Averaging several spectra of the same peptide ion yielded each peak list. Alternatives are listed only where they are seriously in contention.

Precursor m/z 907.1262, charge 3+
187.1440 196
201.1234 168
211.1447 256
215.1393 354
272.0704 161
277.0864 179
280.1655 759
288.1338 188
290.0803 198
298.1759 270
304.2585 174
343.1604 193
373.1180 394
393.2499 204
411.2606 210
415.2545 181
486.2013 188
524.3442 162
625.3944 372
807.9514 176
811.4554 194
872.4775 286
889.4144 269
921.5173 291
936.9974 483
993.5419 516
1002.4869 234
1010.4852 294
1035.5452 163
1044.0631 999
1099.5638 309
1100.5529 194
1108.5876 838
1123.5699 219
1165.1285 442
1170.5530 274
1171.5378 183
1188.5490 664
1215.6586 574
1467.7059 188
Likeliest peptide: EC[Carbamidomethyl]TLETLEEMLEKLEVVVNERR - fairly confident, 90%
Mods: carbamidomethylation on C2 | Chemical formula: C114H195N31O41S2 | Share of listed intensity explained: 49% | Species: Escherichia coli | Order taken from the database: E1-C2, M10-R22
Labelled peaks: [(187.14, "internal-TL-CO"), (215.14, "internal-TL"), (272.07, "b2-H2O"), (290.08, "b2"), (343.16, "internal-VNE"), (373.12, "b3-H2O"), (486.20, "b4-H2O"), (807.95, "y13^2+"), (872.48, "y14^2+"), (937.00, "y15^2+"), (993.54, "y16^2+"), (1035.55, "y17-NH3^2+"), (1044.06, "y17^2+"), (1108.59, "y18^2+"), (1165.13, "y19^2+"), (1215.66, "y20^2+")]

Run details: The sample under study is from Escherichia coli. These are HCD spectra.